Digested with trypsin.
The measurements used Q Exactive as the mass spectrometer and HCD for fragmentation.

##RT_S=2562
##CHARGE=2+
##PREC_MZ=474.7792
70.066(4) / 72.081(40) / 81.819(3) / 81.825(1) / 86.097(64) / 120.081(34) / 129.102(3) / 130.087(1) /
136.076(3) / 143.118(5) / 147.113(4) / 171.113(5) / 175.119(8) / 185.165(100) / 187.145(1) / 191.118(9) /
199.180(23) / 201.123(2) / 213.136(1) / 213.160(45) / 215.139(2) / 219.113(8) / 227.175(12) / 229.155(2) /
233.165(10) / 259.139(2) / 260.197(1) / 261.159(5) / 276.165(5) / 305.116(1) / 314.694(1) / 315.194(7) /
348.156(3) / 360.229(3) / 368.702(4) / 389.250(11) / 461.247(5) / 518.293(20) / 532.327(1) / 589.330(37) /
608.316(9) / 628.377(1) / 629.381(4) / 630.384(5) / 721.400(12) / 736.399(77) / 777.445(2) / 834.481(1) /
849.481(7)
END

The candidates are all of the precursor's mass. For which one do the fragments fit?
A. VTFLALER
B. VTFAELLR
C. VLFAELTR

C = VLFAELTR.

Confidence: high, 99%
Ion assignments: 72.081 is V immonium; 86.097 is L/I immonium; 120.081 is F immonium; 175.119 is y1; 185.165 is a2; 187.145 is internal LT-CO; 191.118 is internal FA-CO; 213.160 is b2; 215.139 is internal LT; 219.113 is internal FA; 233.165 is internal LF-CO; 259.139 is y2-NH3; 261.159 is internal LF; 276.165 is y2; 348.156 is internal FAE; 360.229 is b3; 368.702 is y6(2+); 389.250 is y3; 518.293 is y4; 589.330 is y5; 736.399 is y6; 849.481 is y7